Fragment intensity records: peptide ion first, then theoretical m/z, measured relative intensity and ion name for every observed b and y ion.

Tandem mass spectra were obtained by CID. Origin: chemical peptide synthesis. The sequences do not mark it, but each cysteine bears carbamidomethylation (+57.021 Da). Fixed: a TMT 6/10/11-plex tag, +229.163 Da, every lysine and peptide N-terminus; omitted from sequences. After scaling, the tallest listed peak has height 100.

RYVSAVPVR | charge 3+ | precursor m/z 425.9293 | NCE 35
* 175.12 | 37 "y1+"
* 186.12 | 5 "y3++"
* 193.64 | 9 "b1++"
* 235.66 | 2 "y4++"
* 271.18 | 1 "y5++"
* 274.19 | 4 "y2+"
* 275.17 | 6 "b2++"
* 314.69 | 3 "y6++"
* 324.71 | 8 "b3++"
* 364.23 | 1 "y7++"
* 368.22 | 8 "b4++"
* 371.24 | 54 "y3+"
* 386.27 | 17 "b1+"
* 403.74 | 33 "b5++"
* 445.76 | 5 "y8++"
* 453.27 | 88 "b6++"
* 470.31 | 20 "y4+"
* 501.80 | 51 "b7++"
* 541.35 | 20 "y5+"
* 549.33 | 2 "b2+"
* 551.33 | 100 "b8++"
* 628.38 | 17 "y6+"
* 648.40 | 1 "b3+"
* 727.45 | 4 "y7+"
* 806.47 | 7 "b5+"
* 890.51 | 3 "y8+"
* 905.54 | 10 "b6+"

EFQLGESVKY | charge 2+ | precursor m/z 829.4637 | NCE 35
* 359.21 | 17 "b1+"
* 456.26 | 2 "y6++"
* 506.28 | 14 "b2+"
* 512.80 | 2 "y7++"
* 539.34 | 22 "y2+"
* 634.34 | 35 "b3+"
* 638.41 | 8 "y3+"
* 725.44 | 37 "y4+"
* 738.93 | 100 "b9++"
* 747.42 | 48 "b4+"
* 804.45 | 9 "b5+"
* 854.48 | 6 "y5+"
* 911.50 | 40 "y6+"
* 933.49 | 26 "b6+"
* 1020.52 | 11 "b7+"
* 1024.59 | 25 "y7+"
* 1119.59 | 13 "b8+"
* 1152.65 | 11 "y8+"
* 1299.71 | 19 "y9+"

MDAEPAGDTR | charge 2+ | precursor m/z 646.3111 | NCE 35
* 276.17 | 67 "y2+"
* 361.21 | 3 "b1+"
* 476.24 | 29 "b2+"
* 519.25 | 2 "y5+"
* 547.27 | 6 "b3+"
* 616.30 | 29 "y6+"
* 676.32 | 38 "b4+"
* 745.35 | 2 "y7+"
* 773.37 | 2 "b5+"
* 816.38 | 21 "y8+"
* 844.41 | 4 "b6+"
* 901.43 | 3 "b7+"
* 931.41 | 5 "y9+"
* 1016.46 | 100 "b8+"
* 1117.50 | 3 "b9+"

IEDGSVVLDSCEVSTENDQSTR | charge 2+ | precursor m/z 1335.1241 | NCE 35
* 472.30 | 9 "b2+"
* 491.26 | 17 "y4+"
* 587.32 | 60 "b3+"
* 606.28 | 2 "y5+"
* 644.35 | 8 "b4+"
* 713.30 | 6 "y12++"
* 720.33 | 8 "y6+"
* 731.38 | 19 "b5+"
* 756.82 | 3 "y13++"
* 830.45 | 26 "b6+"
* 849.37 | 4 "y7+"
* 870.87 | 5 "y15++"
* 920.40 | 1 "y16++"
* 929.51 | 36 "b7+"
* 950.42 | 9 "y8+"
* 969.94 | 1 "y17++"
* 1013.46 | 1 "y18++"
* 1037.45 | 25 "y9+"
* 1041.97 | 2 "y19++"
* 1042.60 | 20 "b8+"
* 1099.48 | 2 "y20++"
* 1136.52 | 17 "y10+"
* 1157.63 | 100 "b9+"
* 1164.00 | 2 "y21++"
* 1244.66 | 27 "b10+"
* 1265.56 | 6 "y11+"
* 1404.69 | 3 "b11+"
* 1425.59 | 6 "y12+"
* 1512.62 | 97 "y13+"
* 1533.73 | 14 "b12+"
* 1627.65 | 19 "y14+"
* 1632.80 | 14 "b13+"
* 1719.83 | 3 "b14+"
* 1740.73 | 23 "y15+"
* 1820.88 | 2 "b15+"
* 1839.80 | 13 "y16+"
* 1938.87 | 4 "y17+"
* 1949.92 | 4 "b16+"

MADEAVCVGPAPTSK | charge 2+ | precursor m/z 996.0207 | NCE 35
* 361.21 | 4 "b1+"
* 376.28 | 6 "y1+"
* 432.25 | 5 "b2+"
* 463.31 | 7 "y2+"
* 547.27 | 44 "b3+"
* 564.36 | 2 "y3+"
* 661.41 | 58 "y4+"
* 676.32 | 20 "b4+"
* 732.45 | 3 "y5+"
* 747.35 | 34 "b5+"
* 829.50 | 37 "y6+"
* 846.42 | 51 "b6+"
* 886.52 | 100 "y7+"
* 985.59 | 11 "y8+"
* 1006.45 | 29 "b7+"
* 1105.52 | 58 "b8+"
* 1145.62 | 47 "y9+"
* 1162.54 | 34 "b9+"
* 1244.69 | 15 "y10+"
* 1259.60 | 2 "b10+"
* 1315.72 | 13 "y11+"
* 1330.63 | 28 "b11+"
* 1427.69 | 3 "b12+"
* 1444.77 | 34 "y12+"
* 1528.73 | 4 "b13+"
* 1559.79 | 6 "y13+"
* 1615.77 | 3 "b14+"
* 1630.83 | 5 "y14+"

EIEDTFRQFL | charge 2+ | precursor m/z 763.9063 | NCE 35
* 279.17 | 1 "y2+"
* 359.21 | 15 "b1+"
* 472.30 | 9 "b2+"
* 560.80 | 36 "b7++"
* 563.33 | 4 "y4+"
* 601.34 | 17 "b3+"
* 624.82 | 15 "b8++"
* 698.36 | 51 "b9++"
* 710.40 | 4 "y5+"
* 716.37 | 100 "b4+"
* 811.45 | 84 "y6+"
* 817.41 | 12 "b5+"
* 926.47 | 13 "y7+"
* 964.48 | 10 "b6+"
* 1055.52 | 10 "y8+"
* 1120.58 | 3 "b7+"
* 1168.60 | 14 "y9+"

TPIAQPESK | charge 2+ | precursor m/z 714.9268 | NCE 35
* 331.22 | 37 "b1+"
* 345.21 | 3 "y4++"
* 376.28 | 11 "y1+"
* 409.23 | 1 "y5++"
* 428.27 | 1 "b2+"
* 463.31 | 19 "y2+"
* 541.35 | 15 "b3+"
* 549.82 | 16 "y8++"
* 592.35 | 7 "y3+"
* 612.39 | 20 "b4+"
* 689.40 | 100 "y4+"
* 740.45 | 35 "b5+"
* 817.46 | 12 "y5+"
* 837.50 | 1 "b6+"
* 888.50 | 17 "y6+"
* 966.55 | 13 "b7+"
* 1053.58 | 4 "b8+"
* 1098.64 | 81 "y8+"

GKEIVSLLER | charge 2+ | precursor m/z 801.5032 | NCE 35
* 358.72 | 29 "y6++"
* 417.25 | 3 "y3+"
* 479.78 | 3 "y8++"
* 493.33 | 16 "b5++"
* 530.33 | 6 "y4+"
* 536.84 | 48 "b6++"
* 593.38 | 58 "b7++"
* 617.36 | 23 "y5+"
* 644.45 | 13 "b2+"
* 649.93 | 71 "b8++"
* 658.41 | 42 "y9++"
* 714.45 | 100 "b9++"
* 716.43 | 16 "y6+"
* 773.49 | 55 "b3+"
* 829.51 | 32 "y7+"
* 886.58 | 19 "b4+"
* 958.56 | 13 "y8+"
* 985.64 | 26 "b5+"
* 1072.68 | 16 "b6+"
* 1185.76 | 13 "b7+"
* 1298.84 | 19 "b8+"
* 1315.81 | 6 "y9+"
* 1427.89 | 100 "b9+"

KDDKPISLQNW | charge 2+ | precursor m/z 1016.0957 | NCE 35
* 587.43 | 15 "b1+"
* 636.40 | 3 "b5++"
* 692.94 | 17 "b6++"
* 702.46 | 41 "b2+"
* 722.89 | 3 "y10++"
* 736.46 | 12 "b7++"
* 793.00 | 15 "b8++"
* 817.48 | 100 "b3+"
* 857.45 | 56 "y7+"
* 914.05 | 97 "b10++"
* 1174.74 | 16 "b4+"
* 1214.71 | 68 "y8+"
* 1271.79 | 1 "b5+"
* 1329.74 | 21 "y9+"
* 1384.88 | 6 "b6+"
* 1444.76 | 5 "y10+"
* 1584.99 | 2 "b8+"

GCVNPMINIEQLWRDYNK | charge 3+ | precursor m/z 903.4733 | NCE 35
* 376.28 | 43 "y1+"
* 447.22 | 14 "b2+"
* 546.29 | 14 "b3+"
* 653.38 | 57 "y3+"
* 660.33 | 71 "b4+"
* 676.37 | 57 "y8++"
* 768.41 | 29 "y4+"
* 854.45 | 14 "y11++"
* 888.43 | 43 "b6+"
* 1001.51 | 29 "b7+"
* 1025.04 | 100 "y14++"
* 1028.52 | 100 "b15++"
* 1082.06 | 57 "y15++"
* 1110.59 | 29 "y6+"
* 1115.55 | 14 "b8+"
* 1131.60 | 14 "y16++"
* 1167.07 | 43 "b17++"
* 1211.61 | 14 "y17++"
* 1357.68 | 14 "b10+"

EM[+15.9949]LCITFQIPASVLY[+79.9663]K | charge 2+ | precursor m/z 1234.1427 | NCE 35
* 359.21 | 1 "b1+"
* 376.28 | 4 "y1+"
* 506.25 | 2 "b2+"
* 619.33 | 7 "b3+"
* 732.39 | 11 "y3+"
* 779.36 | 7 "b4+"
* 788.42 | 2 "y11++"
* 831.46 | 4 "y4+"
* 844.96 | 3 "y12++"
* 892.45 | 8 "b5+"
* 918.49 | 12 "y5+"
* 981.52 | 2 "y14++"
* 989.53 | 8 "y6+"
* 993.49 | 10 "b6+"
* 1055.04 | 2 "y15++"
* 1086.58 | 100 "y7+"
* 1140.56 | 10 "b7+"
* 1199.66 | 20 "y8+"
* 1268.62 | 22 "b8+"
* 1327.72 | 1 "y9+"
* 1381.71 | 55 "b9+"
* 1474.79 | 8 "y10+"
* 1478.76 | 2 "b10+"
* 1549.80 | 4 "b11+"
* 1575.84 | 12 "y11+"
* 1636.83 | 3 "b12+"
* 1688.92 | 3 "y12+"
* 1735.90 | 2 "b13+"
* 1848.98 | 3 "b14+"
* 1962.04 | 2 "y14+"

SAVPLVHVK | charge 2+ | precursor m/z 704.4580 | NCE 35
* 317.20 | 11 "b1+"
* 356.24 | 1 "y4++"
* 376.28 | 26 "y1+"
* 388.24 | 42 "b2+"
* 461.31 | 5 "y6++"
* 467.29 | 3 "b7++"
* 475.34 | 25 "y2+"
* 487.31 | 76 "b3+"
* 510.84 | 1 "y7++"
* 516.82 | 1 "b8++"
* 546.36 | 5 "y8++"
* 584.36 | 3 "b4+"
* 612.40 | 37 "y3+"
* 697.44 | 6 "b5+"
* 711.47 | 5 "y4+"
* 796.51 | 25 "b6+"
* 824.56 | 4 "y5+"
* 921.61 | 100 "y6+"
* 933.57 | 17 "b7+"
* 1020.68 | 7 "y7+"
* 1032.64 | 10 "b8+"
* 1091.71 | 5 "y8+"

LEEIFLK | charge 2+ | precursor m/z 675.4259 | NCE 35
* 343.25 | 35 "b1+"
* 375.26 | 2 "y4++"
* 376.28 | 63 "y1+"
* 472.30 | 64 "b2+"
* 489.36 | 52 "y2+"
* 601.34 | 100 "b3+"
* 636.43 | 91 "y3+"
* 714.42 | 65 "b4+"
* 749.51 | 61 "y4+"
* 861.49 | 60 "b5+"
* 878.55 | 55 "y5+"
* 974.58 | 39 "b6+"
* 1007.60 | 64 "y6+"